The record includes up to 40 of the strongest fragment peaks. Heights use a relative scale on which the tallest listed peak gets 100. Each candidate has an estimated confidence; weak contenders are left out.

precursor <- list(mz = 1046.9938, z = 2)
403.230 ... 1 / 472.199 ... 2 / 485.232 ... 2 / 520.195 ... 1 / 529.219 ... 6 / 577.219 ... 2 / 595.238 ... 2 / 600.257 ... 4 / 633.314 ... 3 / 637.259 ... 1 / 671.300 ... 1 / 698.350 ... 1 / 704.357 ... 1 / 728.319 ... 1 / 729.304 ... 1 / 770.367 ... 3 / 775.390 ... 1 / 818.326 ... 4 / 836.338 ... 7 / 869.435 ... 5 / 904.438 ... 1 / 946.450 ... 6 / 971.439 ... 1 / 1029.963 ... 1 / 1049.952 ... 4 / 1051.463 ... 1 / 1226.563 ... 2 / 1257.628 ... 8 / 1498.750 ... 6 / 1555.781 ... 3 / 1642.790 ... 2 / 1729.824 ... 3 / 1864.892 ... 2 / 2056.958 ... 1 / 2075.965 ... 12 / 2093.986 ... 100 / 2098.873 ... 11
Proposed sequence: AEYSSGPGSPLTGNAATEEVR [secure]
PTMs: none | Calculated mass: 2091.9709 Da | Precursor mass error: +1.0 ppm | Matched intensity: 23% | Bonds covered: 10 of 20 | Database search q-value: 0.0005 | Protein match: Collagen alpha-1(XII) chain (Col12a1, Q60847) | Position in protein: 794-814 | Species: Mus musculus | Measured neutral mass: 2091.973 Da | Cleavage: one end was not made by the enzyme | Stretches of unproven order: A1-Y3, P7-S9, P10-T12, G13-N14, T17-E18, E19-R21
Labelled peaks: {"y3": 403.230, "b5-H2O": 520.195, "b6-H2O": 577.219, "b6": 595.238, "y5": 633.314, "y6": 704.357, "y7": 775.390, "b9-H2O": 818.326, "b9": 836.338, "y9": 946.450, "y12": 1257.628, "y15": 1498.750, "y16": 1555.781, "y17": 1642.790, "y18": 1729.824}

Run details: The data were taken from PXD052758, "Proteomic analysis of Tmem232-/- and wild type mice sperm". The analysed material came from Mus musculus. Recorded for this sample: material: sperm from caudal epididymis; time: 8 weeks old; multiplexed genotypes: Tmem232 knockout and wild type. Proteolysis: trypsin. Acquisition instrument: timsTOF Pro. Fragments with a clear isotope pattern were recalculated as singly charged ions.